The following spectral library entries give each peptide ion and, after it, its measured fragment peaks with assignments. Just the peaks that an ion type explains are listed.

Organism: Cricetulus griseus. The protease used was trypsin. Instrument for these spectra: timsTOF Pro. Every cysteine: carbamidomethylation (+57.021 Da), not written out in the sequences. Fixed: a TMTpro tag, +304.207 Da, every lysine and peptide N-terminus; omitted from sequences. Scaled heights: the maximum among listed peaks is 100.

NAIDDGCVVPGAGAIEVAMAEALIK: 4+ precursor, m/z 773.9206
354.178 24 PGAGA internal
419.258 18 b1+
451.321 100 y1+
467.262 19 PGAGAI internal
490.295 77 b2+
564.402 95 y2+
603.376 65 b3+
677.490 38 y3+
718.404 26 b4+
748.522 26 y4+
833.434 38 b5+
877.577 15 y5+
890.454 75 b6+
923.025 11 y16++
948.608 10 y6+
1050.486 46 b7+
1248.628 19 b9+
Assignment confidence: confident

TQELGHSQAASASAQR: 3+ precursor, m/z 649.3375
110.072 100 immonium H
175.116 11 y1+
406.262 7 b1+
529.283 6 b7++
534.317 21 b2+
548.272 4 y11-H2O++
619.320 19 y6+
635.375 13 a3+
663.363 43 b3+
690.349 27 y7+
748.448 4 a4+
761.385 30 y8+
776.441 14 b4+
833.466 61 b5+
872.424 16 y9-NH3+
889.447 30 y9+
959.459 5 y10-NH3+
970.529 11 b6+
976.480 56 y10+
1039.552 13 b7-H2O+
1153.537 4 y12-NH3+
1168.604 7 b8-NH3+
1170.567 7 y12+
1185.610 7 b8+
Assignment confidence: confident